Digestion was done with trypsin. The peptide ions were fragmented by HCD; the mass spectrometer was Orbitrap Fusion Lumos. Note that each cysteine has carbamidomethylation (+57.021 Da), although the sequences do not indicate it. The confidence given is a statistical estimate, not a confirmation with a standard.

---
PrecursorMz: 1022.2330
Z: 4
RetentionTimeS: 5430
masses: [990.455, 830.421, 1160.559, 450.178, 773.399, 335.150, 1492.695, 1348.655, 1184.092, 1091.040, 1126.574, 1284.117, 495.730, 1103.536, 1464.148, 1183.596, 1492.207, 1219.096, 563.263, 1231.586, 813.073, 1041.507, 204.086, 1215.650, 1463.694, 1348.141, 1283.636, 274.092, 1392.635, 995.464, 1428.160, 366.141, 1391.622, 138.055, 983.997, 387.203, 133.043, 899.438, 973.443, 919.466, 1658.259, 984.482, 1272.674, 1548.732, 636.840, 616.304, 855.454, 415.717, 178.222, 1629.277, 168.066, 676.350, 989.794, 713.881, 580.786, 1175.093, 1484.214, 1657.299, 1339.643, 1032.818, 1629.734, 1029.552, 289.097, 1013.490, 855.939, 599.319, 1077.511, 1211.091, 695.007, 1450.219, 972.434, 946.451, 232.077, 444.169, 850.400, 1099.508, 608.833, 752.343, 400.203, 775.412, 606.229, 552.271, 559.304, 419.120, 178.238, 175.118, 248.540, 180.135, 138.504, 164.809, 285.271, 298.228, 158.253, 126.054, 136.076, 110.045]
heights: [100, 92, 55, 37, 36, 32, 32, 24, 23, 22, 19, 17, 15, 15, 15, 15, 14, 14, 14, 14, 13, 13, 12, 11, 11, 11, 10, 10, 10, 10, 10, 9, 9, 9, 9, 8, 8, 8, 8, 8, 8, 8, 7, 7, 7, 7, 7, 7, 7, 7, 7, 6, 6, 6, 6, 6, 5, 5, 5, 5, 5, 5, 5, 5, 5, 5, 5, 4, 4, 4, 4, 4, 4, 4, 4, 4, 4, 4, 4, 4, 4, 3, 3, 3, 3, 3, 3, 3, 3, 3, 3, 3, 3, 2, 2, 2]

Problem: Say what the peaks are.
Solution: 133.043 = immonium C(cam); 175.118 = y1; 232.077 = internal CA; 289.097 = internal CAG; 335.150 = y2; 387.203 = y6²⁺; 415.717 = y7²⁺; 450.178 = y3; 495.730 = y8²⁺; 552.271 = y9²⁺; 563.263 = y4; 580.786 = y10²⁺; 599.319 = b11-H2O²⁺; 616.304 = y11²⁺; 636.840 = b12²⁺; 676.350 = y5; 713.881 = b14²⁺; 773.399 = y6; 813.073 = b23³⁺; 830.421 = y7; 855.454 = b16²⁺; 919.466 = b17²⁺; 972.434 = y8-H2O; 983.997 = b18²⁺; 990.455 = y8; 1029.552 = b9; 1032.818 = b29³⁺; 1041.507 = b19²⁺; 1091.040 = b20²⁺; 1103.536 = y9; 1126.574 = b21²⁺; 1160.559 = y10; 1183.596 = b22²⁺; 1184.092 = b22²⁺+i; 1215.650 = b11; 1219.096 = b23²⁺; 1231.586 = y11; 1272.674 = b12; 1283.636 = b24²⁺; 1339.643 = b25-NH3²⁺; 1348.141 = b25²⁺; 1391.622 = y12; 1392.635 = y12+i; 1428.160 = b26²⁺; 1463.694 = b27²⁺; 1492.207 = b28²⁺; 1548.732 = b29²⁺

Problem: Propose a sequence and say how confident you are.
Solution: {"GTELQHLLHSVGPGPWQEDVANAEECAGLCGPLLDCR": 0.99}

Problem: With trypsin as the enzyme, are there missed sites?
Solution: No missed sites.